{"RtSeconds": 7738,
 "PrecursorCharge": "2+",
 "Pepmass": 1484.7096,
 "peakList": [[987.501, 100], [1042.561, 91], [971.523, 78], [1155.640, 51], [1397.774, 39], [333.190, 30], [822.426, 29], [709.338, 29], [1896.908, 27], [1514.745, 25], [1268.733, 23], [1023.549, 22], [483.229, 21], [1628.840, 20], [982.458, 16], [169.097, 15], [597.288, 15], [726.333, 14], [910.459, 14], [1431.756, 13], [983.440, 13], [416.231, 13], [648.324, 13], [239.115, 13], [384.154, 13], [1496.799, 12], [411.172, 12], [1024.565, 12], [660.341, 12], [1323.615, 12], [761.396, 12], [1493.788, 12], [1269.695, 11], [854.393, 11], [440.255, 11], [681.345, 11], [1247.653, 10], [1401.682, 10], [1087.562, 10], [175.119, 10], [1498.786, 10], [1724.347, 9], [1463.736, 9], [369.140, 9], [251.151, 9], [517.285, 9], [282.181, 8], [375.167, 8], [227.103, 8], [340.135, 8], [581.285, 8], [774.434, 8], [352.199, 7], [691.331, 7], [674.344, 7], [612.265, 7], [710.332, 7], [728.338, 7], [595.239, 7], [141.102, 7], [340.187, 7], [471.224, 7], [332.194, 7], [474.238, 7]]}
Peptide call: EMPALGEEEQQVINGEQVPELMTHLF (90%)
Mods: none
Formula: C129H202N32O44S2
Precursor error: +1.8 ppm
Intensity explained: 21%
Bond coverage: 7 of 25
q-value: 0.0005
Protein: Glutamate--tRNA ligase (gltX, P67021)
Protein's organism: Staphylococcus aureus
Observed mass: 2967.405 Da
Interpreted peaks: y3 = 416.231 | y4 = 517.285 | y5 = 648.324 | y6 = 761.396 | y8 = 987.501 | y13 = 1514.745 | b7 = 728.338 | b3-H2O = 340.135 | b4-H2O = 411.172 | b6-H2O = 581.285 | b7-H2O = 710.332 | b12-H2O = 1323.615

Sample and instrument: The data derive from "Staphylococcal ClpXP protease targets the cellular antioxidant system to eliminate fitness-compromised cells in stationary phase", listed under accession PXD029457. Sample source (organism): Staphylococcus aureus. The protease here was trypsin. Instrument | Orbitrap Fusion Lumos.